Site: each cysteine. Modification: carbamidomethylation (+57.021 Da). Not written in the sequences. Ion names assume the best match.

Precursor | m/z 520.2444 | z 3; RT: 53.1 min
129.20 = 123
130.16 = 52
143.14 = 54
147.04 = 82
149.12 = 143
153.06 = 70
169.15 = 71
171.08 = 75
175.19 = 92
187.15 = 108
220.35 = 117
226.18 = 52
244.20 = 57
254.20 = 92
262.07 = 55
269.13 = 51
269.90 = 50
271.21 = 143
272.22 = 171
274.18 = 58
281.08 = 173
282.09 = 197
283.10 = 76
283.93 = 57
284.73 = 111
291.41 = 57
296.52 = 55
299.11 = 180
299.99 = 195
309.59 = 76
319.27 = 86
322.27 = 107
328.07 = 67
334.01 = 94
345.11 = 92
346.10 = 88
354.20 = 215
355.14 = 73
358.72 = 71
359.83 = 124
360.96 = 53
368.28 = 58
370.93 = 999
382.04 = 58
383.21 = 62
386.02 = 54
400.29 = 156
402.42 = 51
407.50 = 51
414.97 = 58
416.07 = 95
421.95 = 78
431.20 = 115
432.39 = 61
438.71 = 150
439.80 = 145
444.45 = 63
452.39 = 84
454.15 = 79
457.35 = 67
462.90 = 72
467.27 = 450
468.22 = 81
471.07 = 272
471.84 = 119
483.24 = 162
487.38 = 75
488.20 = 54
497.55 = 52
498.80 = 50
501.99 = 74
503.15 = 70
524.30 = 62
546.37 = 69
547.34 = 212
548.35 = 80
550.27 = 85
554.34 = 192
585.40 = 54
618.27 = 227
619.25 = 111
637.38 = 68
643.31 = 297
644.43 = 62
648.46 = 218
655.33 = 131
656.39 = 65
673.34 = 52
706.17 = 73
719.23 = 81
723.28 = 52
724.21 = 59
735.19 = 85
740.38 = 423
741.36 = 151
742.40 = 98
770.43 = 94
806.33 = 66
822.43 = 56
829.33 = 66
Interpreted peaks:
m/z 467.27: b4-H3PO4
m/z 618.27: y5
m/z 354.20: b3-H3PO4
m/z 547.34: y4
m/z 554.34: y10(2+)
m/z 272.22: y2
m/z 400.29: y3
m/z 271.21: b2
m/z 129.20: a1
m/z 619.25: y5+i
m/z 284.73: b5-H3PO4(2+)
m/z 254.20: b2-NH3 or y2-H2O
m/z 175.19: y1
m/z 468.22: b4-H3PO4+i
m/z 548.35: y4+i
m/z 355.14: b3-H3PO4+i
m/z 806.33: y7
m/z 383.21: y3-NH3
m/z 822.43: b7-H2O
Matches:
1. RNT(+79.97)ITSSTAM(+15.99)QPR, favoured
2. RNTIT(+79.97)SSTAM(+15.99)QPR, outside chance
The doubt is over which residue is modified.
From protein: Uncharacterized protein YEL043W (YEL043W, P32618)
Location: 152-164
Species: Saccharomyces cerevisiae
Observed mass: 1557.711 Da

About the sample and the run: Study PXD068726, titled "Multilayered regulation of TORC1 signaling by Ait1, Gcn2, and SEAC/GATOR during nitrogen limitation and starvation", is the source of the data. Material from Saccharomyces cerevisiae was analysed. enzyme=trypsin. Note that the instrument was Orbitrap Fusion Lumos. Fragment m/z values are accurate only to about 0.5.